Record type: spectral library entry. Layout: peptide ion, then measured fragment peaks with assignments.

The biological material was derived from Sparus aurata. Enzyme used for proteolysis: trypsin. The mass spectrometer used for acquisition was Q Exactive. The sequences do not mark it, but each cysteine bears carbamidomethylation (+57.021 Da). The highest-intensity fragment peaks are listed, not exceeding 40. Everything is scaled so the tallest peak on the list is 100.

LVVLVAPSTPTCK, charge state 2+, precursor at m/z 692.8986
```
102.05/6
110.07/8
120.08/11
129.10/22 y1-18
130.09/8 y1-17
136.07/18
147.11/17 y1
159.09/13
183.11/7
185.16/52 a2
201.12/14
213.16/100 b2
233.16/9
261.16/32
267.20/8
284.19/9 internal-LVA
307.14/8 y2
312.23/74 b3
316.16/6
326.24/8
333.19/45
360.23/19
383.26/11 internal-VLVA
395.69/7 y7^2
397.31/8 a4
411.29/6 internal-VVLV
425.31/22 b4
432.26/15
474.25/6
487.23/7 y4-18
496.35/9
505.24/45 y4
606.29/8 y5
757.40/6
790.37/74 y7
814.43/13
861.41/56 y8
960.48/27 y9
1073.56/17 y10
1172.63/7 y11
```
P(correct): 0.99

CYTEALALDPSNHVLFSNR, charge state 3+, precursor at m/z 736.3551
```
157.13/15 internal-AL-28
169.13/40
171.11/19
175.12/29 y1
185.13/24 internal-AL
185.16/12
197.13/46
201.12/25 internal-LD-28
226.12/15
229.12/18 internal-LD
231.10/16 internal-TE
242.15/12
256.16/12 internal-ALA
268.16/13
296.11/100 a2
302.13/27 internal-TEA
324.10/24 b2
355.16/15
376.19/13 y3
383.19/20
407.14/12 b3-18
425.15/24 b3
482.26/17
523.26/18 y4
585.80/83 y10^2
636.35/37 y5
687.35/18
872.47/18 y7
876.37/15
877.37/17
878.35/14
892.45/31
989.52/16
991.52/17
1072.58/14
1106.54/22
1170.60/76 y10
1177.58/44
1276.66/19
1285.62/22 y11
```
P(correct): 0.99

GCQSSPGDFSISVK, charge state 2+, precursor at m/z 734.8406
```
102.05/28
110.07/62
120.08/26 imm(F)
129.07/15
129.10/95 y1-18
130.06/14
130.09/20 y1-17
136.08/38
147.11/53 y1
159.09/22
173.13/28
175.12/21
183.15/14
185.16/21
201.03/16
201.12/29
216.10/17
218.06/37 b2
226.12/21
228.13/20
229.12/15
244.16/15
258.14/15
270.11/15 internal-PGD
316.15/33
333.21/18 y3
346.12/14 b3
359.20/15
416.22/18
430.24/15
486.29/31
680.39/15 y6
699.37/100
701.84/28
827.43/49
926.50/27
949.49/90 y9
1036.53/27 y10
1040.54/22
1123.56/24 y11
```
P(correct): 0.99

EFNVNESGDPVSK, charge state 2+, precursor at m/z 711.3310
```
101.07/12
102.05/9 a1
119.08/11
120.08/23 imm(F)
129.10/32 y1-18
130.09/19 y1-17
136.07/15
147.11/31 y1
169.13/9
186.12/23 internal-NV-28
201.12/13
214.12/11 internal-NV
229.12/10
231.11/32
234.14/40 y2
244.09/12 internal-NE
249.12/38 a2
251.10/17
259.11/29 b2-18
260.20/14
262.12/9 internal-FN
277.12/16 b2
300.15/12
373.15/62 b3-18
391.16/27 b3
430.26/100 y4
444.22/11
472.22/9 b4-18
486.26/9
602.31/17 y6
686.35/12
689.34/36 y7
734.38/24
735.38/29
818.38/18 y8
932.42/60 y9
934.55/11
1022.50/26
1031.49/9 y10
1145.53/11 y11
```
P(correct): 0.99